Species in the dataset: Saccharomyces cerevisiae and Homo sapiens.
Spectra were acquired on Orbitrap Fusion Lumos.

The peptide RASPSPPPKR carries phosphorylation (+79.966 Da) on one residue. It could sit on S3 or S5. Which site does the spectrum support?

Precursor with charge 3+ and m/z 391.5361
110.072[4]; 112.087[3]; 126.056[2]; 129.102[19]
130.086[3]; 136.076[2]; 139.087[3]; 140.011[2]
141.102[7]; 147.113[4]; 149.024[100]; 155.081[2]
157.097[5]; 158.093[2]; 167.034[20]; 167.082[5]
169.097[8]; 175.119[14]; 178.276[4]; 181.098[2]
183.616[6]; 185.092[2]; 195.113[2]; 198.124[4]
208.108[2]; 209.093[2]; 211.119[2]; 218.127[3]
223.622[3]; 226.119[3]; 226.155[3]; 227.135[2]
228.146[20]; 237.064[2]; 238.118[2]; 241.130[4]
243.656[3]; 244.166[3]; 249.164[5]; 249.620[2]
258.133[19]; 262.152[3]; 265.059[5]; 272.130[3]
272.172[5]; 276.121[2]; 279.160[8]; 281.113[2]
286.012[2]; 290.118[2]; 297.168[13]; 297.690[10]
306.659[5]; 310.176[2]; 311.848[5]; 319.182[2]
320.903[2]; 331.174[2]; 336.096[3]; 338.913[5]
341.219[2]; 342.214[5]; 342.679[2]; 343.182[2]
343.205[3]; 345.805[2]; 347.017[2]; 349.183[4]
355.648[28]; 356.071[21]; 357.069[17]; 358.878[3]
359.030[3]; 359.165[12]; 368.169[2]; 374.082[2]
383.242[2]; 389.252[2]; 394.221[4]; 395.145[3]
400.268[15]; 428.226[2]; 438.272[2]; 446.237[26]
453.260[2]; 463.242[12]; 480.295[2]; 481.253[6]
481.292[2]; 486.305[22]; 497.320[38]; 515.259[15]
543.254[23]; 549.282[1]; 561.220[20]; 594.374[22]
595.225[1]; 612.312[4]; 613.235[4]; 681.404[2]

Supporting ion data: b3+ at 395.145 and y6+ at 681.404. Fit: S3, not S5. site: S3 | peptide: RAS(+79.97)PSPPPKR.

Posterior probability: 0.99
Peak assignments: 112.087 -> imm R-NH3, 158.093 -> y1-NH3+, 175.119 -> y1+, 211.119 -> b2-NH3+, 228.146 -> b2+, 241.130 -> b5-H3PO4++, 249.164 -> y4++, 281.113 -> b5-H2O++, 290.118 -> b5++, 297.168 -> b3-H3PO4+, 297.690 -> y5++, 336.096 -> int(AS(+79.97)P), 358.878 -> prec-H3PO4+++, 383.242 -> y3-NH3+, 394.221 -> b4-H3PO4+, 395.145 -> b3+, 400.268 -> y3+, 480.295 -> y4-NH3+, 481.253 -> b5-H3PO4+, 497.320 -> y4+, 561.220 -> b5-H2O+, 594.374 -> y5+, 681.404 -> y6+